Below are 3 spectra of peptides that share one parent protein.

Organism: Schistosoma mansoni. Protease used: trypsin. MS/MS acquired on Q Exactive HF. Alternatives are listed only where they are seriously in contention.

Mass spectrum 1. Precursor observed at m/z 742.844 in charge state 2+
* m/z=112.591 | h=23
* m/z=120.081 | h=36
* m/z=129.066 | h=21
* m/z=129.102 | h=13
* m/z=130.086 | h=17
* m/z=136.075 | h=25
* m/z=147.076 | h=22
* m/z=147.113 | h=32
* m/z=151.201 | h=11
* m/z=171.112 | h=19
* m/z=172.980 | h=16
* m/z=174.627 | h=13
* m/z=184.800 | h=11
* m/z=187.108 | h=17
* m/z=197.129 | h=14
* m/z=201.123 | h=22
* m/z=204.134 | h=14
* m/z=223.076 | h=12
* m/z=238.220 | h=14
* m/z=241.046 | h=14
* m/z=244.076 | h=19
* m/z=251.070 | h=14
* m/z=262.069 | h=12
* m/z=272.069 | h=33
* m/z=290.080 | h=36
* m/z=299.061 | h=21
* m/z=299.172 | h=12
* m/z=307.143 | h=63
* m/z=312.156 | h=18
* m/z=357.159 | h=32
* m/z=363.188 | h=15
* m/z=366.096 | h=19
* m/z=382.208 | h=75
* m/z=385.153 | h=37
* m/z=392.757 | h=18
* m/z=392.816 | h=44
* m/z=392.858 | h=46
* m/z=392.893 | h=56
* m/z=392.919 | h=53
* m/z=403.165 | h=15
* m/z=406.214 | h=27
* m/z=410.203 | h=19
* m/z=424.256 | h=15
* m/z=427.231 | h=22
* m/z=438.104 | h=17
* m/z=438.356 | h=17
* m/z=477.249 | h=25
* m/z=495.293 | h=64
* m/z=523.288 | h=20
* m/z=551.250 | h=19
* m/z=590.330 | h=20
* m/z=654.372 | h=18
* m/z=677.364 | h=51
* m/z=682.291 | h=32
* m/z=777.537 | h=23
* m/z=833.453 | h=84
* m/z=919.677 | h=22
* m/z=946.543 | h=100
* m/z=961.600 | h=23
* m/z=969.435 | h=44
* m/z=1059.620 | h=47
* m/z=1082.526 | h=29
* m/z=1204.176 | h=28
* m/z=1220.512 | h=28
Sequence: EC[+57.0215]ILSSLMSMEGK [99%]
Ion assignments:
* m/z=112.591 | h=23 | ion=?
* m/z=120.081 | h=36 | ion=?
* m/z=129.066 | h=21 | ion=?
* m/z=129.102 | h=13 | ion=y1-H2O
* m/z=130.086 | h=17 | ion=y1-NH3
* m/z=136.075 | h=25 | ion=?
* m/z=147.076 | h=22 | ion=?
* m/z=147.113 | h=32 | ion=y1
* m/z=151.201 | h=11 | ion=?
* m/z=171.112 | h=19 | ion=?
* m/z=172.980 | h=16 | ion=?
* m/z=174.627 | h=13 | ion=?
* m/z=184.800 | h=11 | ion=?
* m/z=187.108 | h=17 | ion=y2-NH3
* m/z=197.129 | h=14 | ion=?
* m/z=201.123 | h=22 | ion=?
* m/z=204.134 | h=14 | ion=y2
* m/z=223.076 | h=12 | ion=?
* m/z=238.220 | h=14 | ion=?
* m/z=241.046 | h=14 | ion=?
* m/z=244.076 | h=19 | ion=?
* m/z=251.070 | h=14 | ion=?
* m/z=262.069 | h=12 | ion=?
* m/z=272.069 | h=33 | ion=b2-H2O
* m/z=290.080 | h=36 | ion=b2
* m/z=299.061 | h=21 | ion=?
* m/z=299.172 | h=12 | ion=?
* m/z=307.143 | h=63 | ion=?
* m/z=312.156 | h=18 | ion=?
* m/z=357.159 | h=32 | ion=?
* m/z=363.188 | h=15 | ion=?
* m/z=366.096 | h=19 | ion=?
* m/z=382.208 | h=75 | ion=?
* m/z=385.153 | h=37 | ion=b3-H2O
* m/z=392.757 | h=18 | ion=?
* m/z=392.816 | h=44 | ion=?
* m/z=392.858 | h=46 | ion=?
* m/z=392.893 | h=56 | ion=?
* m/z=392.919 | h=53 | ion=?
* m/z=403.165 | h=15 | ion=b3
* m/z=406.214 | h=27 | ion=?
* m/z=410.203 | h=19 | ion=?
* m/z=424.256 | h=15 | ion=?
* m/z=427.231 | h=22 | ion=?
* m/z=438.104 | h=17 | ion=?
* m/z=438.356 | h=17 | ion=?
* m/z=477.249 | h=25 | ion=?
* m/z=495.293 | h=64 | ion=?
* m/z=523.288 | h=20 | ion=?
* m/z=551.250 | h=19 | ion=y5
* m/z=590.330 | h=20 | ion=?
* m/z=654.372 | h=18 | ion=?
* m/z=677.364 | h=51 | ion=?
* m/z=682.291 | h=32 | ion=y6
* m/z=777.537 | h=23 | ion=?
* m/z=833.453 | h=84 | ion=?
* m/z=919.677 | h=22 | ion=?
* m/z=946.543 | h=100 | ion=?
* m/z=961.600 | h=23 | ion=?
* m/z=969.435 | h=44 | ion=y9
* m/z=1059.620 | h=47 | ion=?
* m/z=1082.526 | h=29 | ion=y10
* m/z=1204.176 | h=28 | ion=?
* m/z=1220.512 | h=28 | ion=?
Another precursor seems to contribute: LGANAILGVSLAVC[+57.0215]K [z=2] - b2 171.112, y2 307.143, y3 406.214, b5 427.231, y4 477.249, y5 590.330, y6 677.364, y8 833.453, y9 946.543, y10 1059.620

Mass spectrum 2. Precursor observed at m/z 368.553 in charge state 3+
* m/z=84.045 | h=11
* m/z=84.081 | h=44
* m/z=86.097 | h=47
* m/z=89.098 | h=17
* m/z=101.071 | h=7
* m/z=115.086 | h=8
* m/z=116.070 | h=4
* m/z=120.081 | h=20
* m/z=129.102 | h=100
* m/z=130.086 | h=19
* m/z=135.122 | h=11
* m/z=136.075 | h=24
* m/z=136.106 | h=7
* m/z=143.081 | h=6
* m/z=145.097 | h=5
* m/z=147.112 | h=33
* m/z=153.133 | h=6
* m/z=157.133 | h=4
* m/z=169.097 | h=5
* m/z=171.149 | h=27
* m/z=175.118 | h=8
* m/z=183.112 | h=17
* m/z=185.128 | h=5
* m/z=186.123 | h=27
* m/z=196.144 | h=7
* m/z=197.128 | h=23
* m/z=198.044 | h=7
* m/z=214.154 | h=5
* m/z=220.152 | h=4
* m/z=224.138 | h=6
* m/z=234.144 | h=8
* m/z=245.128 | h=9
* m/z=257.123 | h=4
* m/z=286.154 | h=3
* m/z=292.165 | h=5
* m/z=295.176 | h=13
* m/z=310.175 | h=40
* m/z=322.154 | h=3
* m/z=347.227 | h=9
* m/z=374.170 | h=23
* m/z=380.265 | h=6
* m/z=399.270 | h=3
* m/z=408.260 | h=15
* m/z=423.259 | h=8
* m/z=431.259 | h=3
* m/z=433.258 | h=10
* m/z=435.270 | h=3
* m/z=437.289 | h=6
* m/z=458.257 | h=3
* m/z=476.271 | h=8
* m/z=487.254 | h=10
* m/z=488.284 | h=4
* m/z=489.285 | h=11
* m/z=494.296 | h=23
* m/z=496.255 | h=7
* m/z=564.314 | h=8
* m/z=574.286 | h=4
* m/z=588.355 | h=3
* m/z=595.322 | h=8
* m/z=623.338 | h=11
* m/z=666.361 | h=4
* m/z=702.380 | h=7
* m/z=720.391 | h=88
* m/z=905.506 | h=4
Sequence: VVGKPFELSK [99%]
Ion assignments:
* m/z=84.045 | h=11 | ion=E-H2O immonium
* m/z=84.081 | h=44 | ion=K-NH3 immonium
* m/z=86.097 | h=47 | ion=L/I immonium
* m/z=89.098 | h=17 | ion=?
* m/z=101.071 | h=7 | ion=?
* m/z=115.086 | h=8 | ion=?
* m/z=116.070 | h=4 | ion=?
* m/z=120.081 | h=20 | ion=F immonium
* m/z=129.102 | h=100 | ion=y1-H2O
* m/z=130.086 | h=19 | ion=y1-NH3
* m/z=135.122 | h=11 | ion=?
* m/z=136.075 | h=24 | ion=?
* m/z=136.106 | h=7 | ion=?
* m/z=143.081 | h=6 | ion=?
* m/z=145.097 | h=5 | ion=?
* m/z=147.112 | h=33 | ion=y1
* m/z=153.133 | h=6 | ion=?
* m/z=157.133 | h=4 | ion=?
* m/z=169.097 | h=5 | ion=?
* m/z=171.149 | h=27 | ion=a2
* m/z=175.118 | h=8 | ion=?
* m/z=183.112 | h=17 | ion=?
* m/z=185.128 | h=5 | ion=?
* m/z=186.123 | h=27 | ion=?
* m/z=196.144 | h=7 | ion=?
* m/z=197.128 | h=23 | ion=?
* m/z=198.044 | h=7 | ion=?
* m/z=214.154 | h=5 | ion=?
* m/z=220.152 | h=4 | ion=?
* m/z=224.138 | h=6 | ion=?
* m/z=234.144 | h=8 | ion=y2
* m/z=245.128 | h=9 | ion=?
* m/z=257.123 | h=4 | ion=?
* m/z=286.154 | h=3 | ion=?
* m/z=292.165 | h=5 | ion=?
* m/z=295.176 | h=13 | ion=?
* m/z=310.175 | h=40 | ion=?
* m/z=322.154 | h=3 | ion=?
* m/z=347.227 | h=9 | ion=y3
* m/z=374.170 | h=23 | ion=int(PFE)
* m/z=380.265 | h=6 | ion=?
* m/z=399.270 | h=3 | ion=?
* m/z=408.260 | h=15 | ion=?
* m/z=423.259 | h=8 | ion=?
* m/z=431.259 | h=3 | ion=?
* m/z=433.258 | h=10 | ion=?
* m/z=435.270 | h=3 | ion=?
* m/z=437.289 | h=6 | ion=?
* m/z=458.257 | h=3 | ion=y4-H2O
* m/z=476.271 | h=8 | ion=y4
* m/z=487.254 | h=10 | ion=int(PFEL)
* m/z=488.284 | h=4 | ion=?
* m/z=489.285 | h=11 | ion=?
* m/z=494.296 | h=23 | ion=?
* m/z=496.255 | h=7 | ion=?
* m/z=564.314 | h=8 | ion=?
* m/z=574.286 | h=4 | ion=int(PFELS)
* m/z=588.355 | h=3 | ion=?
* m/z=595.322 | h=8 | ion=?
* m/z=623.338 | h=11 | ion=y5
* m/z=666.361 | h=4 | ion=?
* m/z=702.380 | h=7 | ion=y6-H2O
* m/z=720.391 | h=88 | ion=y6
* m/z=905.506 | h=4 | ion=y8

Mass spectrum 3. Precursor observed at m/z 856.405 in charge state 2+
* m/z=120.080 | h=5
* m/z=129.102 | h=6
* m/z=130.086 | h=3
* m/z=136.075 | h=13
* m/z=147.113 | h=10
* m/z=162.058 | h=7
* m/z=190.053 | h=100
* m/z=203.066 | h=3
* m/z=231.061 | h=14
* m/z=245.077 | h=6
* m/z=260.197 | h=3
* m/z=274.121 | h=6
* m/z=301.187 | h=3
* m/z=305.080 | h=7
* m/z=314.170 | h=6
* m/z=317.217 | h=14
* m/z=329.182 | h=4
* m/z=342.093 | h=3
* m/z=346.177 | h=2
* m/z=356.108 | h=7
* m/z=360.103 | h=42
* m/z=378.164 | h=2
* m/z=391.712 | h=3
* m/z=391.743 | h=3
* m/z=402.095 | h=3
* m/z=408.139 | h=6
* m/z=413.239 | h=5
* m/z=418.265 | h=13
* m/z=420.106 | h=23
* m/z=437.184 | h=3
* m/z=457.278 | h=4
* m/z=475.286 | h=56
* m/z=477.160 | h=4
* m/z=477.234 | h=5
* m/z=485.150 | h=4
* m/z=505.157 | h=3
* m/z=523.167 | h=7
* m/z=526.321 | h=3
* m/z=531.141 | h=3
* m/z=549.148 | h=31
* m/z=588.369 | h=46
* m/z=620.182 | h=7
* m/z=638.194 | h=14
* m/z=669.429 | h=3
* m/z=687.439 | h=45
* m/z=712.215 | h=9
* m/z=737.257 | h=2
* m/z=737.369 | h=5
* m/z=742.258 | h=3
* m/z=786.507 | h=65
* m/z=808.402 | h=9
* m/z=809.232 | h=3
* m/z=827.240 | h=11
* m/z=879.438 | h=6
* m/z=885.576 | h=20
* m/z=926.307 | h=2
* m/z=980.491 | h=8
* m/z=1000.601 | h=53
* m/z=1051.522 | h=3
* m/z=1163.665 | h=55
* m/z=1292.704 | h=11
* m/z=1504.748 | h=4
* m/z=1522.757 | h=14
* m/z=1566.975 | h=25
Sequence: [+42.0106]-M[+15.9949]DDEYDVVVLGTGLK [99%]
Ion assignments:
* m/z=120.080 | h=5 | ion=?
* m/z=129.102 | h=6 | ion=y1-H2O
* m/z=130.086 | h=3 | ion=y1-NH3
* m/z=136.075 | h=13 | ion=Y immonium
* m/z=147.113 | h=10 | ion=y1
* m/z=162.058 | h=7 | ion=a1
* m/z=190.053 | h=100 | ion=b1
* m/z=203.066 | h=3 | ion=int(DD-CO)
* m/z=231.061 | h=14 | ion=int(DD)
* m/z=245.077 | h=6 | ion=int(DE)
* m/z=260.197 | h=3 | ion=y2
* m/z=274.121 | h=6 | ion=?
* m/z=301.187 | h=3 | ion=?
* m/z=305.080 | h=7 | ion=b2
* m/z=314.170 | h=6 | ion=int(DVV)
* m/z=317.217 | h=14 | ion=y3
* m/z=329.182 | h=4 | ion=int(LGTG)
* m/z=342.093 | h=3 | ion=int(DDE-H2O)
* m/z=346.177 | h=2 | ion=?
* m/z=356.108 | h=7 | ion=b3-CH4SO
* m/z=360.103 | h=42 | ion=int(DDE)
* m/z=378.164 | h=2 | ion=int(YDV)
* m/z=391.712 | h=3 | ion=?
* m/z=391.743 | h=3 | ion=?
* m/z=402.095 | h=3 | ion=b3-H2O
* m/z=408.139 | h=6 | ion=int(DEY)
* m/z=413.239 | h=5 | ion=int(DVVV)
* m/z=418.265 | h=13 | ion=y4
* m/z=420.106 | h=23 | ion=b3
* m/z=437.184 | h=3 | ion=?
* m/z=457.278 | h=4 | ion=y5-H2O
* m/z=475.286 | h=56 | ion=y5
* m/z=477.160 | h=4 | ion=?
* m/z=477.234 | h=5 | ion=int(YDVV)
* m/z=485.150 | h=4 | ion=b4-CH4SO
* m/z=505.157 | h=3 | ion=?
* m/z=523.167 | h=7 | ion=int(DDEY)
* m/z=526.321 | h=3 | ion=?
* m/z=531.141 | h=3 | ion=b4-H2O
* m/z=549.148 | h=31 | ion=b4
* m/z=588.369 | h=46 | ion=y6
* m/z=620.182 | h=7 | ion=?
* m/z=638.194 | h=14 | ion=?
* m/z=669.429 | h=3 | ion=y7-H2O
* m/z=687.439 | h=45 | ion=y7
* m/z=712.215 | h=9 | ion=b5
* m/z=737.257 | h=2 | ion=?
* m/z=737.369 | h=5 | ion=?
* m/z=742.258 | h=3 | ion=?
* m/z=786.507 | h=65 | ion=y8
* m/z=808.402 | h=9 | ion=?
* m/z=809.232 | h=3 | ion=b6-H2O
* m/z=827.240 | h=11 | ion=b6
* m/z=879.438 | h=6 | ion=?
* m/z=885.576 | h=20 | ion=y9
* m/z=926.307 | h=2 | ion=b7
* m/z=980.491 | h=8 | ion=?
* m/z=1000.601 | h=53 | ion=y10
* m/z=1051.522 | h=3 | ion=?
* m/z=1163.665 | h=55 | ion=y11
* m/z=1292.704 | h=11 | ion=y12
* m/z=1504.748 | h=4 | ion=y14-H2O
* m/z=1522.757 | h=14 | ion=y14
* m/z=1566.975 | h=25 | ion=?
Another precursor seems to contribute: LC[+57.0215]YVALDFEQEM[+15.9949]ATAASSSSLEK [z=3] - b2 274.121, b3 437.184, y7 737.369, y8 808.402, y9 879.438, y10 980.491, y11 1051.522

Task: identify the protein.
Rab GDP dissociation inhibitor (G4VC26).

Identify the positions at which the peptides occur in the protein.
MDDEYDVVVLGTGLK (1-15), ECILSSLMSMEGK (16-28), VVGKPFELSK (428-437).

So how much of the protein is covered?
Covered: 38 of 446 residues = 9%.